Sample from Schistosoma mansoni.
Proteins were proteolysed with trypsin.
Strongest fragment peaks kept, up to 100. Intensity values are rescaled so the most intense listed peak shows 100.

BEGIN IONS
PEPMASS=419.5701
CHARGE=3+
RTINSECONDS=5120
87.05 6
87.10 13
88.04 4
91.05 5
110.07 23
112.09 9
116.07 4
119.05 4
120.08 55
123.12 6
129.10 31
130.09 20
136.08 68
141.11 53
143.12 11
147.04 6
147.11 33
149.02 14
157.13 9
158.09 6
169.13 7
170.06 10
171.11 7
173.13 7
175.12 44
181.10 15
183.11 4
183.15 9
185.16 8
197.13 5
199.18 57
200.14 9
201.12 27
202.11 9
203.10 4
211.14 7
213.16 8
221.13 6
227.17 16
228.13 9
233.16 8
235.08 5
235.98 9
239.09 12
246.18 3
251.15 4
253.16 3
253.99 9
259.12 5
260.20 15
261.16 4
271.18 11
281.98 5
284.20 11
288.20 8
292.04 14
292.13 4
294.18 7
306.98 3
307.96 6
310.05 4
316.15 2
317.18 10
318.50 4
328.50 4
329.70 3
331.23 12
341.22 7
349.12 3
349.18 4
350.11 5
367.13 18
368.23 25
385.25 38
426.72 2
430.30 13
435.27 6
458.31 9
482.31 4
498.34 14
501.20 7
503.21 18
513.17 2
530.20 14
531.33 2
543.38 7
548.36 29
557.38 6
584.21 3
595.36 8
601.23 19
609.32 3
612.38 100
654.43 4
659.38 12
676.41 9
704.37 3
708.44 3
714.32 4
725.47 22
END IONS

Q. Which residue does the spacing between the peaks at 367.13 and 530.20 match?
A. The step is 163.07; tyrosine (Y) has residue mass 163.06 and matches it.

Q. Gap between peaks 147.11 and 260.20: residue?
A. The step is 113.09; leucine or isoleucine (L/I) has residue mass 113.08 and matches it.

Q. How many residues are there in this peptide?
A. It contains 11 residues.

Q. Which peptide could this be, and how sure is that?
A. {"NHDYAIIVALK": "confident, 99%"}

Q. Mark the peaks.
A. 136.08 (immonium Y); 147.11 (y1); 129.10 (y1-H2O); 110.07 (immonium H); 130.09 (y1-NH3); 601.23 (b5); 367.13 (b3); 260.20 (y2); 530.20 (b4); 430.30 (y4); 331.23 (y3); 284.20 (internal IVA); 543.38 (y5); 87.05 (a1); 235.08 (b2-NH3); 350.11 (b3-NH3); 714.32 (b6); 88.04 (immonium D); 584.21 (b5-NH3); 349.12 (b3-H2O); 513.17 (b4-NH3)